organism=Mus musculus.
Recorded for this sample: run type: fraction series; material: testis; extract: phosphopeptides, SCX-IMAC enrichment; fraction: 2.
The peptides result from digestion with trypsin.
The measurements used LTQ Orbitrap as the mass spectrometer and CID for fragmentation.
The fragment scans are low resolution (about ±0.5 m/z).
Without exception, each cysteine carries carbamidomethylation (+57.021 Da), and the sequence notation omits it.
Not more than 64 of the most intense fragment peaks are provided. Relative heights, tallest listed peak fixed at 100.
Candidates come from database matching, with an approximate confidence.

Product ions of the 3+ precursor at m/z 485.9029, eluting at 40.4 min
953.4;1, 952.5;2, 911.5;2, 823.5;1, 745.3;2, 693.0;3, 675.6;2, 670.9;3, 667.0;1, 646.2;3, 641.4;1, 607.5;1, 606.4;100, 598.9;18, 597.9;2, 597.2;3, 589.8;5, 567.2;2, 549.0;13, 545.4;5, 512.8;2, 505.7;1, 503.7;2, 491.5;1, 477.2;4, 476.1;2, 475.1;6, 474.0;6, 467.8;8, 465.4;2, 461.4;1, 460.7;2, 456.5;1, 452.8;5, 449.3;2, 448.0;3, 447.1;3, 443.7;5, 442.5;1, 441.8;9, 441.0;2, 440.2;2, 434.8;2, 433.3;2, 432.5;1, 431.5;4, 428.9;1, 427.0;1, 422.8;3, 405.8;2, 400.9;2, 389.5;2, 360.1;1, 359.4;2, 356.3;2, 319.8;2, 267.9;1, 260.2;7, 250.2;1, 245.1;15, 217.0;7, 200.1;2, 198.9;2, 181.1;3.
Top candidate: DEDDVHVTIGDIK
Match confidence: 99%
Molecular formula: C61H98N16O25
Explained intensity: 58%
Bond coverage: 8 of 12
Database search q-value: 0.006
Organism: Mus musculus
Termini: one end was not made by the enzyme
Stretches of unproven order: D4-V5, V7-T8, G10-D11, I12-K13
Peak labels: 245.1 b2+, 260.2 y2+, 356.3 b6++, 441.8 y8++, 512.8 b9++, 545.4 y5+, 549.0 y10++, 598.9 b11++, 606.4 y11++, 670.9 y12++, 745.3 y7+, 911.5 b8+